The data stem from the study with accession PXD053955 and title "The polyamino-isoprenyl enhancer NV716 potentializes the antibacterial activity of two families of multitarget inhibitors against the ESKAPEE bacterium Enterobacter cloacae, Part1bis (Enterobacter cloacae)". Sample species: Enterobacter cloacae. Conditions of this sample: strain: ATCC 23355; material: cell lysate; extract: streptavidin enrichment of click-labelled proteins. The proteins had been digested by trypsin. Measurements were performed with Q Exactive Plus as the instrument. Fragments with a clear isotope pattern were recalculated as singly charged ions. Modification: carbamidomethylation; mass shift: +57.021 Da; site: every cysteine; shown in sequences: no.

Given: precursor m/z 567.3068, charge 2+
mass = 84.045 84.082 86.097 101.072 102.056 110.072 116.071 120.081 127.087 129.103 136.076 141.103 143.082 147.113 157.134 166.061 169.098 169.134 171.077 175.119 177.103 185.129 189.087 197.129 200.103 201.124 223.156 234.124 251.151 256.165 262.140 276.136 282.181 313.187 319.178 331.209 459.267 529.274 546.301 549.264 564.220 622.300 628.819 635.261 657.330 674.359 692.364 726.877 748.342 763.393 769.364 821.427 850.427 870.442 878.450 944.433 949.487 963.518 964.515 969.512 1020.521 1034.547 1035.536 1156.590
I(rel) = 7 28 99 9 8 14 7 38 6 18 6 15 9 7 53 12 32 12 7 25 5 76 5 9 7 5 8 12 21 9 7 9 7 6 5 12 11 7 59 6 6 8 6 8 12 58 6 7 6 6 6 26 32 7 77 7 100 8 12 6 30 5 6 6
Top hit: LAAGFQSQGVR (firm, 99%)
Modified residues: none; Monoisotopic mass: 1132.5989 Da; Error: +0.1 ppm; Backbone bonds with an ion: 9 of 10; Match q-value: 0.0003; Order taken from the database: G9-V10
Identified fragments: 84.05 imm(Q-NH3), 86.10 imm(L/I), 101.07 imm(Q), 120.08 imm(F), 143.08 int(AA), 157.13 a2, 175.12 y1, 185.13 b2, 200.10 int(AAG), 256.17 b3, 276.14 int(FQ), 313.19 b4, 331.21 y3, 459.27 y4, 529.27 y5-NH3, 546.30 y5, 657.33 b7-H2O, 674.36 y6, 821.43 y7, 878.45 y8, 949.49 y9, 1020.52 y10